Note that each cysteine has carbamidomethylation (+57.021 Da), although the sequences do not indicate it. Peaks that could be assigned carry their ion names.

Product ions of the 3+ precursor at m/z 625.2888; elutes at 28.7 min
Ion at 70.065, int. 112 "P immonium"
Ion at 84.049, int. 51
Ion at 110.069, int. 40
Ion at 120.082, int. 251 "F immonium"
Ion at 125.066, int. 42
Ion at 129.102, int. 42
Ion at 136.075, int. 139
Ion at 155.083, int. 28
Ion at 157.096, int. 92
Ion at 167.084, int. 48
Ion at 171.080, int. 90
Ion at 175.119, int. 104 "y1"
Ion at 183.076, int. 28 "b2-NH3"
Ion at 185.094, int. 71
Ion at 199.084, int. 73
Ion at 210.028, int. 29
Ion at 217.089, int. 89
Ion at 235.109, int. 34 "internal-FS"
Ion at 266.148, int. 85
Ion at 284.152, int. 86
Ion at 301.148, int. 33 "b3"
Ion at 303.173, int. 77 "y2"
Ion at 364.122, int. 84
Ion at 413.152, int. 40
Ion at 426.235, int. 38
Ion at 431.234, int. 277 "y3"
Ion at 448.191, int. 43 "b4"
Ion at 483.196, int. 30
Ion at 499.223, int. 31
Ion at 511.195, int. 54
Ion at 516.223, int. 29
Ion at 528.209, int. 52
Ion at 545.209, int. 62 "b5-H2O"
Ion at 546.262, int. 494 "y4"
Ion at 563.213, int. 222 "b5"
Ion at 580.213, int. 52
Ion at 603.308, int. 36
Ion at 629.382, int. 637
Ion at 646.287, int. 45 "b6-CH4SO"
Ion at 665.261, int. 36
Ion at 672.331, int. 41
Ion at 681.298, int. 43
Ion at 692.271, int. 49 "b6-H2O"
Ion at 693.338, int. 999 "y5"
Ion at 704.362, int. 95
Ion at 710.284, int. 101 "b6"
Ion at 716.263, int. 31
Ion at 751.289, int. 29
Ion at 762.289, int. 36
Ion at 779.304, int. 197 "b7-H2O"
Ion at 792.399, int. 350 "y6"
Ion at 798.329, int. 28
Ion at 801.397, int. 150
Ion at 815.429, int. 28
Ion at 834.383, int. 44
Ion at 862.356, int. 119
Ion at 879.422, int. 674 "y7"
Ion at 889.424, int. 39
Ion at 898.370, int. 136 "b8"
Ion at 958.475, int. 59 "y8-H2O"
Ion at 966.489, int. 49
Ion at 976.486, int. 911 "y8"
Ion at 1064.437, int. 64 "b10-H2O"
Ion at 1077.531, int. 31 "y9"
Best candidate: QATM(+15.99)DFSTPSVFDQQR
Assignment confidence: 99%
Runners-up: -
Elemental formula: C79H120N22O29S; Calculated monoisotopic mass: 1872.8312 Da; Precursor mass error: +7.1 ppm; Intensity explained: 65%; Bonds covered: 13 of 15; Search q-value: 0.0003; Source protein: Ankyrin repeat domain-containing protein 55 (ANKRD55, Q3KP44)

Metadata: The biological source of the sample is Homo sapiens. Recorded for this sample: strain: HEK293; material: cells; genotype: overexpression of FLAG-ANKRD55 isoform 001; extract: total protein extract, FLAG immunoprecipitate; method: nanoLC-MS/MS, LTQ Orbitrap XL, DDA CID. The peptides result from digestion with trypsin. Fragmentation by CID.